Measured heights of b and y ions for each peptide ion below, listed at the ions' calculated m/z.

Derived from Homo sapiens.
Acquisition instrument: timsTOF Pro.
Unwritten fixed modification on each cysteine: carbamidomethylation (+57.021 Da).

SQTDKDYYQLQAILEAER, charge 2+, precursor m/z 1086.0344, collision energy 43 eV
• 375.199; 0.873 [y3]
• 504.241; 0.713 [y4]
• 560.267; 0.500 [b5]
• 617.325; 1.000 [y5]
• 730.409; 0.372 [y6]
• 801.446; 0.234 [y7]
• 838.358; 0.255 [b7]
• 929.505; 0.500 [y8]
• 1129.480; 0.234 [b9]
• 1170.648; 0.585 [y10]
• 1242.564; 0.575 [b10]
• 1370.622; 0.117 [b11]

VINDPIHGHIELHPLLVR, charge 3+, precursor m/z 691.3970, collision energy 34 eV
• 213.160; 0.331 [b2]
• 442.230; 0.386 [b4]
• 500.355; 0.346 [y4]
• 545.343; 0.740 [y9(2+)]
• 597.408; 0.590 [y5]
• 613.320; 1.000 [b11(2+)]
• 642.383; 0.543 [y11(2+)]
• 652.366; 0.472 [b6]
• 710.912; 0.543 [y12(2+)]
• 734.467; 0.449 [y6]
• 789.425; 0.087 [b7]
• 815.981; 0.732 [y14(2+)]
• 847.551; 0.268 [y7]
• 873.494; 0.441 [y15(2+)]
• 930.516; 0.740 [y16(2+)]
• 976.594; 0.386 [y8]
• 987.058; 0.457 [y17(2+)]
• 1096.590; 0.236 [b10]
• 1338.716; 0.213 [b12]

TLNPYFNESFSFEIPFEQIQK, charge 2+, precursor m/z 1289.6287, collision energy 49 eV
• 388.255; 0.718 [y3]
• 426.235; 0.706 [b4]
• 516.314; 1.000 [y4]
• 589.298; 0.565 [b5]
• 736.366; 0.529 [b6]
• 889.478; 0.518 [y7]
• 979.452; 1.000 [b8]

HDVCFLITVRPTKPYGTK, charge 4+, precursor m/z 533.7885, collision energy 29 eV
• 248.160; 0.269 [y2]
• 253.093; 0.413 [b2]
• 283.153; 0.187 [y5(2+)]
• 305.182; 0.243 [y3]
• 352.162; 0.243 [b3]
• 468.245; 0.380 [y4]
• 512.192; 0.535 [b4]
• 524.301; 0.256 [y9(2+)]
• 565.298; 0.567 [y5]
• 573.835; 0.229 [y10(2+)]
• 624.359; 0.420 [y11(2+)]
• 659.261; 1.000 [b5]
• 680.901; 0.472 [y12(2+)]
• 737.443; 0.397 [y13(2+)]
• 772.345; 0.157 [b6]
• 784.424; 0.312 [b13(2+)]
• 810.977; 0.210 [y14(2+)]
• 885.429; 0.157 [b7]
• 891.493; 0.128 [y8]
• 940.527; 0.252 [y16(2+)]

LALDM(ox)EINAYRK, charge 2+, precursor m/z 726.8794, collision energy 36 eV
• 303.214; 1.000 [y2]
• 413.239; 0.841 [b4]
• 466.277; 0.886 [y3]
• 537.314; 0.591 [y4]
• 1040.519; 0.830 [y8]
• 1155.546; 0.977 [y9]
• 1268.630; 0.693 [y10]
• 1339.667; 0.386 [y11]

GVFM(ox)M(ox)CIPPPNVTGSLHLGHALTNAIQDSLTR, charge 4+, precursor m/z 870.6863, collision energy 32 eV
• 276.167; 0.135 [y2]
• 360.188; 0.442 [y6(2+)]
• 389.251; 0.448 [y3]
• 451.201; 0.417 [b4]
• 452.248; 0.540 [y8(2+)]
• 476.283; 0.362 [y4]
• 509.270; 0.448 [y9(2+)]
• 559.794; 0.092 [y10(2+)]
• 591.310; 0.454 [y5]
• 598.236; 0.276 [b5]
• 651.854; 0.331 [y12(2+)]
• 719.368; 0.503 [y6]
• 720.384; 0.534 [y13(2+)]
• 748.894; 0.656 [y14(2+)]
• 758.267; 0.270 [b6]
• 832.452; 0.411 [y7]
• 871.351; 1.000 [b7]
• 873.966; 0.503 [y16(2+)]
• 903.489; 0.227 [y8]
• 930.508; 0.307 [y17(2+)]
• 968.404; 0.129 [b8]
• 1002.535; 0.386 [y19(2+)]
• 1017.532; 0.080 [y9]
• 1053.059; 0.233 [y20(2+)]
• 1065.457; 0.423 [b9]
• 1102.593; 0.141 [y21(2+)]
• 1118.580; 0.068 [y10]
• 1208.141; 0.215 [y23(2+)]
• 1256.667; 0.350 [y24(2+)]
• 1289.124; 0.534 [b24(2+)]
• 1305.193; 0.264 [y25(2+)]

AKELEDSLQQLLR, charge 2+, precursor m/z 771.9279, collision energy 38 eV
• 288.203; 0.389 [y2]
• 329.182; 0.520 [b3]
• 401.287; 0.497 [y3]
• 442.266; 1.000 [b4]
• 529.346; 0.491 [y4]
• 571.309; 0.428 [b5]
• 657.404; 0.737 [y5]
• 686.336; 0.469 [b6]
• 770.488; 0.251 [y6]
• 773.368; 0.303 [b7]
• 857.520; 0.497 [y7]
• 886.452; 0.229 [b8]
• 972.547; 0.486 [y8]
• 1101.590; 0.428 [y9]
• 1142.569; 0.303 [b10]
• 1214.674; 0.428 [y10]
• 1255.653; 0.217 [b11]
• 1343.717; 0.463 [y11]

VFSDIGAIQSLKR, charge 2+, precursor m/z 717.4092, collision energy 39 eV
• 247.144; 0.406 [b2]
• 334.176; 0.100 [b3]
• 449.203; 0.457 [b4]
• 503.330; 0.639 [y4]
• 562.287; 0.365 [b5]
• 619.309; 0.096 [b6]
• 631.389; 0.429 [y5]
• 690.346; 0.388 [b7]
• 744.473; 0.991 [y6]
• 803.430; 0.183 [b8]
• 815.510; 0.507 [y7]
• 872.531; 1.000 [y8]
• 985.615; 0.461 [y9]
• 1100.642; 0.406 [y10]
• 1187.674; 0.210 [y11]
• 1334.743; 0.114 [y12]

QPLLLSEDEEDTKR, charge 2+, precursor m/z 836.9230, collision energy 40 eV
• 339.203; 0.377 [b3]
• 404.262; 0.587 [y3]
• 452.287; 0.522 [b4]
• 519.289; 0.420 [y4]
• 565.371; 0.522 [b5]
• 648.331; 0.587 [y5]
• 777.374; 0.609 [y6]
• 781.445; 0.232 [b7]
• 892.401; 0.478 [y7]
• 1021.443; 0.565 [y8]
• 1108.475; 1.000 [y9]
• 1221.559; 0.464 [y10]
• 1334.643; 0.275 [y11]
• 1447.728; 0.427 [y12]